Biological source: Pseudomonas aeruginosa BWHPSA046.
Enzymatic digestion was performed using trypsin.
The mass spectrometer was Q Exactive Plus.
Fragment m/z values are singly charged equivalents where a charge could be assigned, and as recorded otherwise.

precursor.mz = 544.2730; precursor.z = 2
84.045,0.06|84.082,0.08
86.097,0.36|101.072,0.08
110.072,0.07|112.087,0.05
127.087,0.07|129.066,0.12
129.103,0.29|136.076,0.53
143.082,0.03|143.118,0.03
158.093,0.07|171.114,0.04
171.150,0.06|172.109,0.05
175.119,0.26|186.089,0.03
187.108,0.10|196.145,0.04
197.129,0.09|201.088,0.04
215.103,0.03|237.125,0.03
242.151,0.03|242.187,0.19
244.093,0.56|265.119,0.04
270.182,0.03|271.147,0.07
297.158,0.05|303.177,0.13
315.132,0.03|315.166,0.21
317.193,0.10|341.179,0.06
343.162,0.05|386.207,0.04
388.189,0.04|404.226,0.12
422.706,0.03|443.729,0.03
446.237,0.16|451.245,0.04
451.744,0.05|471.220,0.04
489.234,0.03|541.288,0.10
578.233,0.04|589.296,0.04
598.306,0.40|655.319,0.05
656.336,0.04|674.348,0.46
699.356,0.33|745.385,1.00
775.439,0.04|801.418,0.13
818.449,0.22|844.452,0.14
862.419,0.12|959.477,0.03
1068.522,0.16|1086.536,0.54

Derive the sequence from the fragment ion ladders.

The precursor has m/z 544.2730 and charge 2+, which gives a neutral mass of 1086.531 Da.

y ladder, starting at 19.018 for water plus a proton, read from the C-terminus:
y1 175.119: +156.101 = R
y3 317.193: +142.074 = a gap consistent with A + A
y4 446.237: +129.044 = E
y6 674.348: +228.111 = a gap consistent with D + L/I, or E + V, or M + P
y7 745.385: +71.037 = A
y8 844.452: +99.067 = V
y9 959.477: +115.025 = D
Subtract the last y ion from the whole peptide (MH+): 128.06 = a gap consistent with Q, or A + G

b series, N-terminal end first, starting from the mass of a proton (1.007):
b ion 129.066: +128.059 = a gap consistent with Q, or A + G
b ion 244.093: +115.027 = D
b ion 343.162: +99.069 = V

The steps fix [128.059]DVA[228.111]E[142.074]R, where a mass stands for residues that they leave open.

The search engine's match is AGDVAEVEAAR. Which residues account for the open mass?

128.059: AG, 128.059 by calculation
228.111: EV, 228.111 by calculation
142.074: AA, 142.074 by calculation
The whole peptide comes to 1086.531 Da, against 1086.531 measured.

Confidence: 0.99
Annotation: y1 175.119; y3 317.193; y4 446.237; y6 674.348; y7 745.385; y8 844.452; y9 959.477; b2 129.066; b3 244.093; b4 343.162; y1-NH3 158.093; y6-H2O 656.336; a2 101.072; a4 315.166; Imm-E-H2O 84.045; Imm-R-NH3 112.087